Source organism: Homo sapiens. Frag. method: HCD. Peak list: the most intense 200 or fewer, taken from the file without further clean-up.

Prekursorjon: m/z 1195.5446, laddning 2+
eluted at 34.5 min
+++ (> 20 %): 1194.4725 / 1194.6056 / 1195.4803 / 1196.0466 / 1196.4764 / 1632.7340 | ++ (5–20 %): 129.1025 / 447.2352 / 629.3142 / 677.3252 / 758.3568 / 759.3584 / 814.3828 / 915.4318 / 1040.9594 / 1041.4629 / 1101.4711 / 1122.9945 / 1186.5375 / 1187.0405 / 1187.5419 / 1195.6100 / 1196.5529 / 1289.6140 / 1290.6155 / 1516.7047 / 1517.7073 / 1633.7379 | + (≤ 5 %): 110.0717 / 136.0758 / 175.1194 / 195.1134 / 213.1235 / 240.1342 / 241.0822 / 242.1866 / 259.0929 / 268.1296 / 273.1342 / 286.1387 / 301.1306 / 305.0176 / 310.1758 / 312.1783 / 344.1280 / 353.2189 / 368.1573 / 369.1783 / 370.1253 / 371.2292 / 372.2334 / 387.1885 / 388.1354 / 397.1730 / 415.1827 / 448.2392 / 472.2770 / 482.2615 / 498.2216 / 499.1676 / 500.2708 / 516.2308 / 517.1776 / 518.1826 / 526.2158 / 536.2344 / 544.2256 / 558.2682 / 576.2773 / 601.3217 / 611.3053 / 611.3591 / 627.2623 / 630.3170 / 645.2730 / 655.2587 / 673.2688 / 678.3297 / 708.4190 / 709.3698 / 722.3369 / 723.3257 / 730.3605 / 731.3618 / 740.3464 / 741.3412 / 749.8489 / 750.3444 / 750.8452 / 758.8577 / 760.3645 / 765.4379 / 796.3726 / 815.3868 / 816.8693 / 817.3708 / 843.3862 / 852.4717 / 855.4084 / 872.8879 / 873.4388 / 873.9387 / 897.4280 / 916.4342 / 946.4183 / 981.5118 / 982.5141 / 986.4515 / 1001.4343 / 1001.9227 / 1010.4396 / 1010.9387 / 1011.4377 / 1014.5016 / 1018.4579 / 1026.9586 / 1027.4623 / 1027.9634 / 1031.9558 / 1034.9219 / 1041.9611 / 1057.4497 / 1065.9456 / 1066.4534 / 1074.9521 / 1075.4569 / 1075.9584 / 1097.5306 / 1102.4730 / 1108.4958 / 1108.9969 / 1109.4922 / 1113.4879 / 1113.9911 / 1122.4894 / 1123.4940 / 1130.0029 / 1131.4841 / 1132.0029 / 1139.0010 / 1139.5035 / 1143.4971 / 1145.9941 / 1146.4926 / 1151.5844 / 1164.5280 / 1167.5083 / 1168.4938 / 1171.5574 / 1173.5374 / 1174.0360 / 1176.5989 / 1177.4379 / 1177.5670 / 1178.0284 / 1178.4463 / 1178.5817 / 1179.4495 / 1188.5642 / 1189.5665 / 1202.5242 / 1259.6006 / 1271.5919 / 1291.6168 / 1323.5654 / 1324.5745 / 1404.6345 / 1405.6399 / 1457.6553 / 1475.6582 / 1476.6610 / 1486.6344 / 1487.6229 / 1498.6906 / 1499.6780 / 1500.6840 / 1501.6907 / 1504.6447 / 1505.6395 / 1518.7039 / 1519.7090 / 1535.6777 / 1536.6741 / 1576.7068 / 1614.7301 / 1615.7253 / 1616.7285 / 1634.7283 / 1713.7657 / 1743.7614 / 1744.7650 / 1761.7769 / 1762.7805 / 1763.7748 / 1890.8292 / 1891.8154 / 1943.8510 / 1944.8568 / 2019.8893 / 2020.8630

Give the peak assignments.
310.1758 → y(2) +YK
447.2352 → y(3) +H
576.2773 → y(4) +E
677.3252 → y(5) +T
814.3828 → y(6) +H
915.4318 → y(7) +T
1014.5016 → y(8) +V
1188.5642 → y(10) +SS
1289.6140 → y(11) +T
1404.6345 → y(12) +D
1535.6777 → y(13) +M
1632.7340 → y(14) +P
816.8693 → y(14)++
1761.7769 → y(15) +E
1890.8292 → y(16) +E
1010.4396 → y(17)++ +E
1074.9521 → y(18)++ +E
1139.0010 → y(19)++ +K
242.1866 → b(2) +LK
371.2292 → b(3) +E
500.2708 → b(4) +E
629.3142 → b(5) +E
758.3568 → b(6) +E
855.4084 → b(7) +P
986.4515 → b(8) +M
1101.4711 → b(9) +D
1202.5242 → b(10) +T
1475.6582 → b(13) +SSV
1576.7068 → b(14) +T
1713.7657 → b(15) +H
1943.8510 → b(17) +TE
1040.9594 → b(18)++ +H
1122.4894 → b(19)++ +Y
129.1025 → y(1)-H2O
558.2682 → y(4)-H2O
796.3726 → y(6)-H2O
897.4280 → y(7)-H2O
1271.5919 → y(11)-H2O
1614.7301 → y(14)-H2O
1743.7614 → y(15)-H2O
1001.4343 → y(17)-H2O++
1001.9227 → y(17)-NH3++
1065.9456 → y(18)-H2O++
1130.0029 → y(19)-H2O++
353.2189 → b(3)-H2O
482.2615 → b(4)-H2O
611.3053 → b(5)-H2O
740.3464 → b(6)-H2O
1457.6553 → b(13)-H2O
1031.9558 → b(18)-H2O++
1113.4879 → b(19)-H2O++
472.2770 → a(4)
601.3217 → a(5)
730.3605 → a(6)
1186.5375 → precursor-H2O++
241.0822 → int. EE-H2O
259.0929 → int. EE
273.1342 → int. HY-CO
301.1306 → int. HY
344.1280 → int. PMD
368.1573 → int. HTE
369.1783 → int. KEE-H2O
370.1253 → int. EEE-H2O
387.1885 → int. KEE
388.1354 → int. EEE
516.2308 → int. KEEE
517.1776 → int. EEEE
110.0717 → imm. H
136.0758 → imm. Y
372.2334 → b(3) M+1
448.2392 → y(3) M+1
518.1826 → int. EEEE M+1
630.3170 → b(5) M+1
678.3297 → y(5) M+1
731.3618 → a(6) M+1
759.3584 → b(6) M+1
760.3645 → b(6) M+2
815.3868 → y(6) M+1
817.3708 → y(14)++ M+1
916.4342 → y(7) M+1
1010.9387 → y(17)++ M+1
1011.4377 → y(17)++ M+2
1041.4629 → b(18)++ M+1
1041.9611 → b(18)++ M+2
1066.4534 → y(18)-H2O++ M+1
1075.4569 → y(18)++ M+1
1075.9584 → y(18)++ M+2
1102.4730 → b(9) M+1
1113.9911 → b(19)-H2O++ M+1
1122.9945 → b(19)++ M+1
1123.4940 → b(19)++ M+2
1139.5035 → y(19)++ M+1
1187.0405 → precursor-H2O++ M+1
1187.5419 → precursor-H2O++ M+2
1189.5665 → y(10) M+1
1290.6155 → y(11) M+1
1291.6168 → y(11) M+2
1405.6399 → y(12) M+1
1476.6610 → b(13) M+1
1536.6741 → y(13) M+1
1615.7253 → y(14)-H2O M+1
1616.7285 → y(14)-H2O M+2
1633.7379 → y(14) M+1
1634.7283 → y(14) M+2
1744.7650 → y(15)-H2O M+1
1762.7805 → y(15) M+1
1763.7748 → y(15) M+2
1944.8568 → b(17) M+1

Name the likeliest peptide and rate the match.
1. LKEEEEPMDTSSVTHTEHYK | 0.99

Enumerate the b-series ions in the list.
b2, b3, b4, b5, b6, b7, b8, b9, b10, b13, b14, b15, b17, b18 and b19.

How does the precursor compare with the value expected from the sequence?
Theoretical m/z = 1195.5445, thus error = +0.1 ppm.

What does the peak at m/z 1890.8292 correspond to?
The peak at m/z 1890.8292 is the ion y(16), which here means the last 16 residues (EEPMDTSSVTHTEHYK), charge 1+.